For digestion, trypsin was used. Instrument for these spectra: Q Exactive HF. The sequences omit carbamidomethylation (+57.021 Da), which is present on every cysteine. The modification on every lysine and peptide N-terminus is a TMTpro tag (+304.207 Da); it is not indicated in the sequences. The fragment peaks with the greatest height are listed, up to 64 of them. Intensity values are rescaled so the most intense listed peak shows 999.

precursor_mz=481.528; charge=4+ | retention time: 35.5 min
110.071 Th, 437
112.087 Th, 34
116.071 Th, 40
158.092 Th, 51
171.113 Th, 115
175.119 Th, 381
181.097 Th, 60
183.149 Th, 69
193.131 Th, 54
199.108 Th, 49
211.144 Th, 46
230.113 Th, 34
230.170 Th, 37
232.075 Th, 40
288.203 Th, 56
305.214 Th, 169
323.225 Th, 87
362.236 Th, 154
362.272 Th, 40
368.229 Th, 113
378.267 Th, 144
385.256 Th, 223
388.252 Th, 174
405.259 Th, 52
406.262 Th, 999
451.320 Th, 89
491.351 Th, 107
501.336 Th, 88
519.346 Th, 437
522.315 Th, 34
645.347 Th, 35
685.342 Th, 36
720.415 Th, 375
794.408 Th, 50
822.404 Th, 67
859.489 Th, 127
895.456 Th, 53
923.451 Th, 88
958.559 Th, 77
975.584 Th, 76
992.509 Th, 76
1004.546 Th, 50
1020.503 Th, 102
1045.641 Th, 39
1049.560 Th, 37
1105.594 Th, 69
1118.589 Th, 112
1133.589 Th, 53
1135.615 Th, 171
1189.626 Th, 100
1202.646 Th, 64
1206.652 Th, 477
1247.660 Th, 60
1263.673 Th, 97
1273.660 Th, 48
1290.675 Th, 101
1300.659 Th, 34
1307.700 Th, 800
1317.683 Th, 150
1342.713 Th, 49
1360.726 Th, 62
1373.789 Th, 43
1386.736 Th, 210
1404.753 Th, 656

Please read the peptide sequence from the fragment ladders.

Neutral mass 1922.083 Da (precursor m/z 481.528, 4+).

From a start of water plus a proton (19.018), the y ions read from the C-terminal end:
y1 175.119: +156.101 = R
y2 288.203: +113.084 = L/I
y3 385.256: +97.053 = P
y4 522.315: +137.059 = H
y6 720.415: +198.100 = a gap that could be P + T
y8 975.584: +255.169 = a gap that could be R + V
y9 1135.615: +160.031 = C(+57.02)
y10 1206.652: +71.037 = A
y11 1307.700: +101.048 = T
y12 1404.753: +97.053 = P
Gap from the last y ion to MH+: 518.34 = a gap that could be L/I + T, after taking off the terminal +304.21

Starting from a proton (1.007), the b series reads from the N-terminus:
b1 406.262: +405.255 = T with the terminal +304.21
b2 519.346: +113.084 = L/I

That gives TLPTAC[255.169][198.100]HPLR; these steps do not settle the rest. Leu and Ile weigh the same, so both are written L.

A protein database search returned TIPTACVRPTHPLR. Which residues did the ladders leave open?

VR weighs 255.170, for the gap of 255.169.
PT weighs 198.100, for the gap of 198.100.
Its calculated mass is 1922.084 Da, and the precursor gives 1922.083.

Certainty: 99%
Assigned peaks: 175.119 y1, 288.203 y2, 385.256 y3, 193.131 y3^2, 522.315 y4, 720.415 y6, 975.584 y8, 1135.615 y9, 1206.652 y10, 1307.700 y11, 1404.753 y12, 406.262 b1, 519.346 b2, 158.092 y1-17, 368.229 y3-17, 859.489 y7-17, 958.559 y8-17, 1118.589 y9-17, 1189.626 y10-17, 1290.675 y11-17, 645.347 y11-18^2, 1386.736 y12-18, 501.336 b2-18, 378.267 a1, 491.351 a2, 171.113 PT-28 internal, 181.097 PT-18 internal, 183.149 IP-28 internal, 199.108 PT internal, 211.144 IP internal, 232.075 AC internal, 685.342 PTACVR internal, 110.071 Imm-H, 112.087 Imm-R-17, 305.214 intact tag